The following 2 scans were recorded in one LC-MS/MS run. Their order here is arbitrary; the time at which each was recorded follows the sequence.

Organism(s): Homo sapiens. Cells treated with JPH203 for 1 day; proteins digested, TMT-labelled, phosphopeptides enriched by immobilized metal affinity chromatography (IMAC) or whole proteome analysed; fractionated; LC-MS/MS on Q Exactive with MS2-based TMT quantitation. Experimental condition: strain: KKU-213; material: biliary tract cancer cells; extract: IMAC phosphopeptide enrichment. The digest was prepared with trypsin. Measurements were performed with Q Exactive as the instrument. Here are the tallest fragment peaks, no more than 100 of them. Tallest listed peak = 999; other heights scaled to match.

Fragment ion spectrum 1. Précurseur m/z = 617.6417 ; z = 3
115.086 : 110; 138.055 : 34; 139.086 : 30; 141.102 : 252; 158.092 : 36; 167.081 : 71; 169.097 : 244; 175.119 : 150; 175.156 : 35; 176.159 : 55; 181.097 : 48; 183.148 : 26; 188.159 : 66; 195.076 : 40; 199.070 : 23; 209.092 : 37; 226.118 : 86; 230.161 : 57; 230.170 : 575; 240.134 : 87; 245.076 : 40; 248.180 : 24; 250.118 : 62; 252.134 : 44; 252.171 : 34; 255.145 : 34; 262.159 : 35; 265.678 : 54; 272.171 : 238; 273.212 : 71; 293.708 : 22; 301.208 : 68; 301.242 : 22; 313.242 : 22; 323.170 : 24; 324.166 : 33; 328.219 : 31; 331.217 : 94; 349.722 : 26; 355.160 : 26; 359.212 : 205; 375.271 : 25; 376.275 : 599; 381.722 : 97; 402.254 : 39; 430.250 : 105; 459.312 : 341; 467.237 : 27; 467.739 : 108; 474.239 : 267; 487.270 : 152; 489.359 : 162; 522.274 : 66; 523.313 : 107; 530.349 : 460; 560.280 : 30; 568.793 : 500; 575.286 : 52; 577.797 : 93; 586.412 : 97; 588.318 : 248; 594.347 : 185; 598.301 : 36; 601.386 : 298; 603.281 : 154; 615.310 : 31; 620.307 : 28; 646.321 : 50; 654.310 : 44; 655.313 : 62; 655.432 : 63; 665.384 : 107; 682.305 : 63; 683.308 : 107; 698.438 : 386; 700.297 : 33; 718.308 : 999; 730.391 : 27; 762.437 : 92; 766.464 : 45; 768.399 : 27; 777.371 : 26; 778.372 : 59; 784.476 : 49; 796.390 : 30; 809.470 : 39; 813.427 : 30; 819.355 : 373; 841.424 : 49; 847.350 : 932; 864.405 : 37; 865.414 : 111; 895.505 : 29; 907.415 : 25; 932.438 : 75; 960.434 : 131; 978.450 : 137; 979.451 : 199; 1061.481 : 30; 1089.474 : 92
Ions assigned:
mz,ion
718.308,b4+
847.350,b5+
376.275,y1+
230.170,intact tag
530.349,y3-CH4SO+
698.438,y5-CH4SO+
819.355,a5+
459.312,y2-CH4SO+
601.386,y4-CH4SO+
474.239,b2+
359.212,b1+
594.347,y3+
603.281,b3+
960.434,b6+
523.313,y2+
665.384,y4+
381.722,y5++
331.217,a1+
1089.474,b7+
762.437,y5+
240.134,internal-PAA
932.438,a6+
230.161,y2-CH4SO++
575.286,a3+
262.159,y2++
700.297,b4-H2O+
1061.481,a7+
349.722,y5-CH4SO++
Best hit: (tmt)-EDEDEIEPAAM(ox)K(tmt)
Match probability: 99%
Alternatives: none in contention
RT (min): 51.0

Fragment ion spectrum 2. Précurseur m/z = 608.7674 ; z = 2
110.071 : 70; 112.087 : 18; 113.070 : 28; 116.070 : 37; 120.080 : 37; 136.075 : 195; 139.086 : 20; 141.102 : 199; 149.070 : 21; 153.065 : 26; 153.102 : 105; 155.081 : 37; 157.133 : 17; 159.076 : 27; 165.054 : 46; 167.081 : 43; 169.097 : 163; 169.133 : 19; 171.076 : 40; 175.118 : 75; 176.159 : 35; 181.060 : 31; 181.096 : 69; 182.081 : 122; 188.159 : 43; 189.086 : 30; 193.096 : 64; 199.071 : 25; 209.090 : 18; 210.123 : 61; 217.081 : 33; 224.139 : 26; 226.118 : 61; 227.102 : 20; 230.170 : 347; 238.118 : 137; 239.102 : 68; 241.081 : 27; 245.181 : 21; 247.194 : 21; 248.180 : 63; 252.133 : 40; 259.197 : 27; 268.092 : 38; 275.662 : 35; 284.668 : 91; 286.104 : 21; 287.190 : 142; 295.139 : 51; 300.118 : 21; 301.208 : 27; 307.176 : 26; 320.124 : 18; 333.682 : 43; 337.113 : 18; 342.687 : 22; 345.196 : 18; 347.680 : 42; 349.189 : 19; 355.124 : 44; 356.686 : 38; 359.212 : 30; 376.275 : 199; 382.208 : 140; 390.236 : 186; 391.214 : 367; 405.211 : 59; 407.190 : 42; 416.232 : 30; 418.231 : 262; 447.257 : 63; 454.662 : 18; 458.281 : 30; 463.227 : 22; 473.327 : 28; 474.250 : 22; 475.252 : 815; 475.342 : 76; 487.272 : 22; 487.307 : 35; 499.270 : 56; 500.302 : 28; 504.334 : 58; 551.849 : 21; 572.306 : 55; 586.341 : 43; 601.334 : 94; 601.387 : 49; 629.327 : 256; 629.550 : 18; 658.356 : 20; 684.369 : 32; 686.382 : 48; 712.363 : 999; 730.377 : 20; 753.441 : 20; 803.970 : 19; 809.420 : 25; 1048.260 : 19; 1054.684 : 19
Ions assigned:
mz,ion
712.363,b6-H3PO4+
475.252,b3+
230.170,intact tag
418.231,b2+
629.327,b5+
141.102,internal-PA-CO
136.075,imm(Y)
390.236,a2+
169.097,internal-PA
287.190,b1+
182.081,y1+
601.334,a5+
239.102,y2+
447.257,a3+
226.118,internal-PAG
572.306,b4+
407.190,y4+
155.081,internal-GP
259.197,a1+
809.420,b7-H3PO4+
Best hit: (tmt)-GMGPGT(ph)PAGY
Match probability: 99%
Alternatives: none in contention
RT (min): 57.1